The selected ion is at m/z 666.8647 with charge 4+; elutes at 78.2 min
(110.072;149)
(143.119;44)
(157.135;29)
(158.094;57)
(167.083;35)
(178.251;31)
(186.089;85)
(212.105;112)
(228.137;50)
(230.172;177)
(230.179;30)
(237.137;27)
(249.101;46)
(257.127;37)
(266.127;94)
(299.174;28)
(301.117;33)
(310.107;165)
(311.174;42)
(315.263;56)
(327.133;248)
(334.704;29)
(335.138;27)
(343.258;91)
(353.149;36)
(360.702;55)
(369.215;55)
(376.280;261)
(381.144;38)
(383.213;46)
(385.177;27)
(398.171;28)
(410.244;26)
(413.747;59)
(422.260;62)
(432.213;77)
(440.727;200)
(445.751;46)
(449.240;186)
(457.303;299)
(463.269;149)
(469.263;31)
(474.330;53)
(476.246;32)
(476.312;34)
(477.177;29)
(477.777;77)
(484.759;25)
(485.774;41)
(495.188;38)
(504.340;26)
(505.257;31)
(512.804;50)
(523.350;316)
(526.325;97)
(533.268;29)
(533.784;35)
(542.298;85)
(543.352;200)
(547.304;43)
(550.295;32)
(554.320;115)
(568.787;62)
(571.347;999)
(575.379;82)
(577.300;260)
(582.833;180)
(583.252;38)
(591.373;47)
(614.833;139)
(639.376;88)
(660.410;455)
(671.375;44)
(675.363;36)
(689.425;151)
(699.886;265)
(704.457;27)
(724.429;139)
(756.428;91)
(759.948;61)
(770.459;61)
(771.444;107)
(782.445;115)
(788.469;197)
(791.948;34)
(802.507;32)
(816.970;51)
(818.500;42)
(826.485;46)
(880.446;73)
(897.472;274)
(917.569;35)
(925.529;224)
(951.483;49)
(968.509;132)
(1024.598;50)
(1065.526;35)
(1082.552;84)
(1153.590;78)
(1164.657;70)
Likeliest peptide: (+229.16)-INNPNDANALGIGM(+15.99)VHQHFK(+229.16)
Conf.: 99%
Close rivals: none close
PTMs: a TMT 6/10/11-plex tag on the N-terminus, oxidation on M14 and a TMT 6/10/11-plex tag on K20 | Formula: C111[13C]8H188N32[15N]2O33S | Calculated monoisotopic mass: 2663.4008 Da | Mass error: +10.8 ppm | Share of listed intensity explained: 69% | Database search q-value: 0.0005 | Protein: ABC transporter related (Dhaf_2258, B8FSS8) | Position in protein: 71-90 | Observed mass: 2663.430 Da | Order not fixed by the main ion series: P4-N5, G13-M14
Identified fragments: 376.280 y1, 523.350 y2, 660.410 y3, 788.469 y4, 925.529 y5, 463.269 y5++, 1024.598 y6, 512.804 y6++, 614.833 y8++, 671.375 y9++, 699.886 y10++, 756.428 y11++, 791.948 y12++, 343.258 b1, 457.303 b2, 571.347 b3, 782.445 b5, 897.472 b6, 968.509 b7, 1082.552 b8, 1153.590 b9, 770.459 y4-H2O, 771.444 y4-NH3, 1164.657 y8-CH4SO, 582.833 y8-CH4SO++, 639.376 y9-CH4SO++, 724.429 y11-CH4SO++, 759.948 y12-CH4SO++, 554.320 b3-NH3, 880.446 b6-NH3, 951.483 b7-NH3, 1065.526 b8-NH3, 315.263 a1, 543.352 a3, 158.094 int(AN-CO), 186.089 int(AN), 212.105 int(NP), 228.137 int(GIG), 237.137 int(VH), 257.127 int(ANA), 266.127 int(HQ), 299.174 int(NAL), 301.117 int(NDA), 327.133 int(PND), 398.171 int(PNDA), 583.252 int(PNDANA), 110.072 immonium H, 230.172 tag ion

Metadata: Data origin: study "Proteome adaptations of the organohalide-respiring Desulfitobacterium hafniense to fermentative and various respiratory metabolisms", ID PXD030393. Species sampled: Desulfitobacterium hafniense DCB-2. Sample details: strain: DCB-2; material: cells; extract: OFF-Gel peptide fraction; fraction: 09. Proteins were proteolysed with trypsin. Fragmentation by HCD; spectra measured on Orbitrap Fusion Lumos.